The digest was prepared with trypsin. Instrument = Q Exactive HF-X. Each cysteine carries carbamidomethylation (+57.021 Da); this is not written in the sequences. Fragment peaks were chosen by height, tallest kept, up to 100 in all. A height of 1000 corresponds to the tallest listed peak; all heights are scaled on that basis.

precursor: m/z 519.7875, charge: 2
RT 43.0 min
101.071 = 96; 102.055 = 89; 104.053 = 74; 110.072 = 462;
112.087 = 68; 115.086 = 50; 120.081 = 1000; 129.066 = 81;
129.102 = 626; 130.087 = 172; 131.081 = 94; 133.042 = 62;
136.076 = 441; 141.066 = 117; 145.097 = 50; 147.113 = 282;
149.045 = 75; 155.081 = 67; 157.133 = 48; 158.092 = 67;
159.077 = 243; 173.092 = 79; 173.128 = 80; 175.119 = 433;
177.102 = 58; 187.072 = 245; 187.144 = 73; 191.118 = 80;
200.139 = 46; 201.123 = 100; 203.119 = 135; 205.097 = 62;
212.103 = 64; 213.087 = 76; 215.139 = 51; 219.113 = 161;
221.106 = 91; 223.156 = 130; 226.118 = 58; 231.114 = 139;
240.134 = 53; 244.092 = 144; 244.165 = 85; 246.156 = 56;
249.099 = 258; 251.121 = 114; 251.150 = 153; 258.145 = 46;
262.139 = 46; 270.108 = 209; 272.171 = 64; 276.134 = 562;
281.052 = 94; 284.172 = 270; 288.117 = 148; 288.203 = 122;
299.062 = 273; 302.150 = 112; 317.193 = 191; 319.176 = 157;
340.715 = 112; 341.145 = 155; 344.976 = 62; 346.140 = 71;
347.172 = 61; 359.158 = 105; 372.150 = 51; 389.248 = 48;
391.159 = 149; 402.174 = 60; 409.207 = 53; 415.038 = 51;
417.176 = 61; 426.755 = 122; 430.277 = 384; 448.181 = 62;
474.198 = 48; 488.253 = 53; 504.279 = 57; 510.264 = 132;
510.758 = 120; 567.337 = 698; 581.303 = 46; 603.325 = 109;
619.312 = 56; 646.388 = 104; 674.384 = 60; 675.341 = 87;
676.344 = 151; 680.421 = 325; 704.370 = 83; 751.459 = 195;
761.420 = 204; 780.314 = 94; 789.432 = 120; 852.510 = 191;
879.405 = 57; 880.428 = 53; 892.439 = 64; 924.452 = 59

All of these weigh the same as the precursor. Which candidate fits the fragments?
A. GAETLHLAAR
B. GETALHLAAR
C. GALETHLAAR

GETALHLAAR, listed as B.

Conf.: 99%
Peaks accounted for: E immonium 102.055, H immonium 110.072, R-NH3 immonium 112.087, y1-NH3 158.092, a2 159.077, y1 175.119, b2 187.072, y2 246.156, b3-H2O 270.108, y5²⁺ 284.172, b3 288.117, y3 317.193, y6²⁺ 340.715, b4-H2O 341.145, b4 359.158, y8²⁺ 426.755, y4 430.277, y5 567.337, y6 680.421, b7-H2O 704.370, y7 751.459, y8 852.510